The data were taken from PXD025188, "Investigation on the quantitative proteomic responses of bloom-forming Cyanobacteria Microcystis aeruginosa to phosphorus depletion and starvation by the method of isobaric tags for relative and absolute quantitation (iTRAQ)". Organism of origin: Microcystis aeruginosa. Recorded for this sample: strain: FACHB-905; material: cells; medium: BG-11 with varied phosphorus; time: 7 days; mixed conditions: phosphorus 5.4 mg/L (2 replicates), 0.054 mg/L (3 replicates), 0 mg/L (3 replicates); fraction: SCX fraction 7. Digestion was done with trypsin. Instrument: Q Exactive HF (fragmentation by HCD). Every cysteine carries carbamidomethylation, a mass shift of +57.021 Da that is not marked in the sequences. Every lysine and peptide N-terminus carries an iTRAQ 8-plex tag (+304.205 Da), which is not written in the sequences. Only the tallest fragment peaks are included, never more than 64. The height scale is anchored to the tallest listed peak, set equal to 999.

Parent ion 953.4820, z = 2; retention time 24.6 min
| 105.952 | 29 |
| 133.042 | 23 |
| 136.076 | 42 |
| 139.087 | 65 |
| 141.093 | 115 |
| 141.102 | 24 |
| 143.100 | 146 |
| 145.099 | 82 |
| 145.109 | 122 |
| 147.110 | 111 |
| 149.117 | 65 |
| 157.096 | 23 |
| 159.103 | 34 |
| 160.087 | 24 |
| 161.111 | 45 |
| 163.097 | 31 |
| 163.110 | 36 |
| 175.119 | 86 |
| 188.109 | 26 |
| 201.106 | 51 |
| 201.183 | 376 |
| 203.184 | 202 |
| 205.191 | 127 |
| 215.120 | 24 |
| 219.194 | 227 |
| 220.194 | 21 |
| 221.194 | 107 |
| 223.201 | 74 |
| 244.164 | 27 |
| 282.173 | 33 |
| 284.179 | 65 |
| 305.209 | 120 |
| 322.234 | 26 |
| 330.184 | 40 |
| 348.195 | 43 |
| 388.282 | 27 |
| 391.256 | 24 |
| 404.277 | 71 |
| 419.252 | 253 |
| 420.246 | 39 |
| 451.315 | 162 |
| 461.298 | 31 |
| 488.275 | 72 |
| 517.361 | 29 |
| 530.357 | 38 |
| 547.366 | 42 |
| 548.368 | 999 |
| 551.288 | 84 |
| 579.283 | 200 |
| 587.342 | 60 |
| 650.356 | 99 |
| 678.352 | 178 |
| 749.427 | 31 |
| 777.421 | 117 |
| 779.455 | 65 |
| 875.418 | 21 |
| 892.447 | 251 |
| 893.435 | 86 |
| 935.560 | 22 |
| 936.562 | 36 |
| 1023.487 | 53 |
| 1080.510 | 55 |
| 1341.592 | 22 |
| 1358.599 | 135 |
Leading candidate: NCVVDMGYDPK, probability 99%
Chemical formula: C68[13C]14H132N20[15N]2O25S2
Precursor mass error: -4.8 ppm
Explained intensity: 48%
Protein's organism: Microcystis aeruginosa
Fragment ions:
| 105.952 | 29 | none
| 133.042 | 23 | imm(C(cam))
| 136.076 | 42 | imm(Y)
| 139.087 | 65 | none
| 141.093 | 115 | none
| 141.102 | 24 | none
| 143.100 | 146 | none
| 145.099 | 82 | none
| 145.109 | 122 | none
| 147.110 | 111 | none
| 149.117 | 65 | none
| 157.096 | 23 | none
| 159.103 | 34 | none
| 160.087 | 24 | none
| 161.111 | 45 | none
| 163.097 | 31 | none
| 163.110 | 36 | none
| 175.119 | 86 | none
| 188.109 | 26 | none
| 201.106 | 51 | none
| 201.183 | 376 | none
| 203.184 | 202 | none
| 205.191 | 127 | none
| 215.120 | 24 | none
| 219.194 | 227 | none
| 220.194 | 21 | none
| 221.194 | 107 | none
| 223.201 | 74 | none
| 244.164 | 27 | none
| 282.173 | 33 | none
| 284.179 | 65 | none
| 305.209 | 120 | intact tag
| 322.234 | 26 | none
| 330.184 | 40 | none
| 348.195 | 43 | none
| 388.282 | 27 | none
| 391.256 | 24 | a1
| 404.277 | 71 | none
| 419.252 | 253 | b1
| 420.246 | 39 | none
| 451.315 | 162 | y1
| 461.298 | 31 | none
| 488.275 | 72 | none
| 517.361 | 29 | none
| 530.357 | 38 | y2-18
| 547.366 | 42 | none
| 548.368 | 999 | y2
| 551.288 | 84 | a2
| 579.283 | 200 | b2
| 587.342 | 60 | none
| 650.356 | 99 | a3
| 678.352 | 178 | b3
| 749.427 | 31 | a4
| 777.421 | 117 | b4
| 779.455 | 65 | none
| 875.418 | 21 | b5-17
| 892.447 | 251 | b5
| 893.435 | 86 | none
| 935.560 | 22 | none
| 936.562 | 36 | none
| 1023.487 | 53 | b6
| 1080.510 | 55 | b7
| 1341.592 | 22 | none
| 1358.599 | 135 | b9